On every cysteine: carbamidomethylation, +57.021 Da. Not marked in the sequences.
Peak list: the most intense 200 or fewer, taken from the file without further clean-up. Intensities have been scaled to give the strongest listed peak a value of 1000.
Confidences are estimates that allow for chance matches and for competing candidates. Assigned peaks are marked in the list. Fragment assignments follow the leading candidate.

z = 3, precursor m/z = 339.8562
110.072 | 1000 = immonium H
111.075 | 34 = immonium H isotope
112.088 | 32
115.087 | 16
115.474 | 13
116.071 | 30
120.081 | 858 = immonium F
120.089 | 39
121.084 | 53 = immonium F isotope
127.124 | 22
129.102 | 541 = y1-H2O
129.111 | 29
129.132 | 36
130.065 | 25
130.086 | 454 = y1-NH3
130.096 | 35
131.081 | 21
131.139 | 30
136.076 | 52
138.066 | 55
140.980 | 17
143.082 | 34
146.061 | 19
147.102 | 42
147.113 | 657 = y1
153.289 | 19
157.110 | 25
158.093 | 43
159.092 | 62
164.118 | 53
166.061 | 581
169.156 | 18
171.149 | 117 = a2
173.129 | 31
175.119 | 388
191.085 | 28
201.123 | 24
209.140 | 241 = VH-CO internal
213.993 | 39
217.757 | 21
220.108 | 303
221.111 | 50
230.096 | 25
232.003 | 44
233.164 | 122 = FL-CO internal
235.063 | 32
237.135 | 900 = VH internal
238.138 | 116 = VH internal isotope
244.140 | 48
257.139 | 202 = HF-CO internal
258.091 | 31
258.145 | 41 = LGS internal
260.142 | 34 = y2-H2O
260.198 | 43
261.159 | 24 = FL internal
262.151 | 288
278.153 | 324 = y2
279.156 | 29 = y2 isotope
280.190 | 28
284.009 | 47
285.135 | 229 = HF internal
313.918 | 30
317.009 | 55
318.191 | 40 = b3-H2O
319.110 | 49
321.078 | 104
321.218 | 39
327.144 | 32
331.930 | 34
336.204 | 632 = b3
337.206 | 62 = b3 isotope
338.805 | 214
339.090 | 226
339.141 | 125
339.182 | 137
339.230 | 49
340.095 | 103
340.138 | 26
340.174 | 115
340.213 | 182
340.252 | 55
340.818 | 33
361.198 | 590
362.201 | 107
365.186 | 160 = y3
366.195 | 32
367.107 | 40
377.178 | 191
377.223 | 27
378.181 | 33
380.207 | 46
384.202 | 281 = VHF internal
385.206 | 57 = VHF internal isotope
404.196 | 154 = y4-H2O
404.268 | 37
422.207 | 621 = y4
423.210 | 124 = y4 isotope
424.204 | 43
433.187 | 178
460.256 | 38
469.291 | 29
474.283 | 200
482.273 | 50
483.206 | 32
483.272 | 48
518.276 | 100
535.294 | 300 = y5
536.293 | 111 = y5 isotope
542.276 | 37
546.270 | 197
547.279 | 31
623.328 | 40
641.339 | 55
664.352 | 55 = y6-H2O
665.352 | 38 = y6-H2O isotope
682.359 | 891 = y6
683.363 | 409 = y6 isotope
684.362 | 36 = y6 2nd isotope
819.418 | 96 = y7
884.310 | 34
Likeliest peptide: VVHFLGSMK
Reliability: 0.99
Mods: none
Chemical formula: C47H76N12O11S
Taxon: Homo sapiens

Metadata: The specimen is from Homo sapiens. The sample: strain: HEK293T; material: cells; method: Q Exactive, data-dependent MS/MS. Cleavage enzyme: trypsin. Fragment ions were generated by HCD.